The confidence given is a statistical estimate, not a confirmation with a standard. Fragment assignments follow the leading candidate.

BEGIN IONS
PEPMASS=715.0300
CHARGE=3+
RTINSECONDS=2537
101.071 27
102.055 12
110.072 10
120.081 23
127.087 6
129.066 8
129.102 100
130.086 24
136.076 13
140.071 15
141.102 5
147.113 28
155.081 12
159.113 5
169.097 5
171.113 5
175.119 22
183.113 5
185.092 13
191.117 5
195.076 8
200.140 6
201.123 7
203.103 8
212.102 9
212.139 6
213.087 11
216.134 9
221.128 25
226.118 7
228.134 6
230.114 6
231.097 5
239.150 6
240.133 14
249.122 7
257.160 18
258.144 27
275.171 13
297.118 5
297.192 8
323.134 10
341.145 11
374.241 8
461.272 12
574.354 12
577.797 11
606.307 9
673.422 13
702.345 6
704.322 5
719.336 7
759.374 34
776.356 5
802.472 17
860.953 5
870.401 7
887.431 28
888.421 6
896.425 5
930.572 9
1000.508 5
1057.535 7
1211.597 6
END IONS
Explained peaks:
mz,ion
147.113,y1+ +K
275.171,y2+ +Q
374.241,y3+ +V
461.272,y4+ +S
574.354,y5+ +L
673.422,y6+ +V
802.472,y7+ +E
930.572,y8+ +K
231.097,b2+ +ET
129.102,y1-H2O+
130.086,y1-NH3+
257.160,y2-H2O+
258.144,y2-NH3+
213.087,b2-H2O+
341.145,b3-H2O+
719.336,b6-H2O+
776.356,b13-H2O++
102.055,a1+
203.103,a2+
101.071,Q immonium
136.076,Y immonium
Ranking:
#1 ETQSKYEEAM[Oxidation]KEVLSVQK: probable
Elemental formula: C91H151N23O34S
Theoretical neutral mass: 2142.0515 Da
Mass error: +7.8 ppm
Cleavages seen: 9 of 17
From protein: Ankycorbin (RAI14, Q9P0K7)
Residues: 487-504
Order taken from the database: E1-T2, Q3-M10

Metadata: The sample derives from Homo sapiens. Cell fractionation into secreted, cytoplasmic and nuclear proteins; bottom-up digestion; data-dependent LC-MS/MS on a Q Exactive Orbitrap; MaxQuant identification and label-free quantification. Protease: trypsin. Which fragmentation method? HCD.